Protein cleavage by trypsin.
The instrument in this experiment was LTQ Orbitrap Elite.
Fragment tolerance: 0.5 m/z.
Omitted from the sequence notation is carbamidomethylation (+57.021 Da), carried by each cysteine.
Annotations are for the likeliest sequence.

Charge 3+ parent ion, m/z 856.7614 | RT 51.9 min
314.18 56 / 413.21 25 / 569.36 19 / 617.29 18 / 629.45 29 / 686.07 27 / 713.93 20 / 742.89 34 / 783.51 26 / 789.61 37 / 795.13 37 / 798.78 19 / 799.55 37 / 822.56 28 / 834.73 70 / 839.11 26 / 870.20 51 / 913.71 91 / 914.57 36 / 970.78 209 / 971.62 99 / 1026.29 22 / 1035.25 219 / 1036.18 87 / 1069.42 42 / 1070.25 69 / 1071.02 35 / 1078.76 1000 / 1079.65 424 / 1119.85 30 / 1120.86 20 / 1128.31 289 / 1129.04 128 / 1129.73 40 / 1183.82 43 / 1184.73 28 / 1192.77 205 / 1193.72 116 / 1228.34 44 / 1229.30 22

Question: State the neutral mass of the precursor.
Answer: Computed: 2567.262 Da. Method: (m/z − 1.00728) × 3.

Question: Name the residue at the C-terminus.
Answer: R (arginine).

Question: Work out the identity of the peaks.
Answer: 569.36 y5, 686.07 y12^2, 834.73 y15^2, 870.20 y16^2, 913.71 y17^2, 970.78 y18^2, 1035.25 y19^2, 1078.76 y20^2, 1128.31 y21^2, 1192.77 y22^2, 1228.34 y23^2, 314.18 b3, 413.21 b4

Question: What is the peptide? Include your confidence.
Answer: LAEVSENSAALLLSEQCALHDAAR
Confidence: 99%

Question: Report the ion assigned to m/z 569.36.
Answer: The identity of the m/z 569.36 peak is y5: the last 5 residues (HDAAR), charge 1+.